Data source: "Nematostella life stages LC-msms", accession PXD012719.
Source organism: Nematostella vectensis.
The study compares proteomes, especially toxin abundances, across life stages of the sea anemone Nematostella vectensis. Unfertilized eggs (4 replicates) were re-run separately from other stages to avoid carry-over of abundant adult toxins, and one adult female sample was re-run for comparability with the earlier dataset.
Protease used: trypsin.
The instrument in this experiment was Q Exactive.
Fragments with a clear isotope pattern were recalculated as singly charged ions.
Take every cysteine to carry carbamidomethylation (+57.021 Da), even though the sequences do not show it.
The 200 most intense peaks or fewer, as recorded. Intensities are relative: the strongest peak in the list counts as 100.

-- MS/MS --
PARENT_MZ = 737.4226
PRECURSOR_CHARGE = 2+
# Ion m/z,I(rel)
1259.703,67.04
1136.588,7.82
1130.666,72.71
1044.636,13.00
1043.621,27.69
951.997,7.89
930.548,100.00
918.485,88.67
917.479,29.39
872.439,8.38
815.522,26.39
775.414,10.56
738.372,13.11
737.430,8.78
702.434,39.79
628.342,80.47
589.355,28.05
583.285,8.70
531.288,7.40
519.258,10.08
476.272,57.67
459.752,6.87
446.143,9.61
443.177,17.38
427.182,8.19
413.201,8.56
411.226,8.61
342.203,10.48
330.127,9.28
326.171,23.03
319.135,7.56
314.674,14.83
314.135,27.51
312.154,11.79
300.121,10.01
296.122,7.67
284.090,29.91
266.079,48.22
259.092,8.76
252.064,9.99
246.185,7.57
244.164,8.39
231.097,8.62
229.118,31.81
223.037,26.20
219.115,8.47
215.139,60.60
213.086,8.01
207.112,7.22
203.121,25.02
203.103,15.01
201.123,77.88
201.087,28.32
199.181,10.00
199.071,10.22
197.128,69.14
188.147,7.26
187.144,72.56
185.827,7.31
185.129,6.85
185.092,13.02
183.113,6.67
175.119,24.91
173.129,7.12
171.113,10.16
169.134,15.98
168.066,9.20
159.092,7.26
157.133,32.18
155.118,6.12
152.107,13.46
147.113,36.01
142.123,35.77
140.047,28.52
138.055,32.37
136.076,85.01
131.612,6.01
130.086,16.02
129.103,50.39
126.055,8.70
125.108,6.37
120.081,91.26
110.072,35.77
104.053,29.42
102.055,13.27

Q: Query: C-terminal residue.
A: Residue: lysine (K).

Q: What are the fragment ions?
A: imm(E) (102.055) | y1-H2O (129.103) | y1-NH3 (130.086) | y1 (147.113) | a2 (187.144) | a2 isotope (188.147) | b2-H2O (197.128) | b2 (215.139) | b3-H2O (326.171) | internal LDI (342.203) | b4-H2O (413.201) | y4 (476.272) | y5 (589.355) | y6 (702.434) | y7 (815.522) | y8 (930.548) | y10 (1130.666) | y11 (1259.703)

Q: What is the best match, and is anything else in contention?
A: LTESLDILLSLEK, 0.99

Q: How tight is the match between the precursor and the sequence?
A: Theory gives m/z 737.4242; the error is then -2.1 ppm.

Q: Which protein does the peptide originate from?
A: PCI domain-containing protein (NEMVEDRAFT_v1g113443, A7SCN9), residues 32 to 44; number of other genes with the same peptide: 1.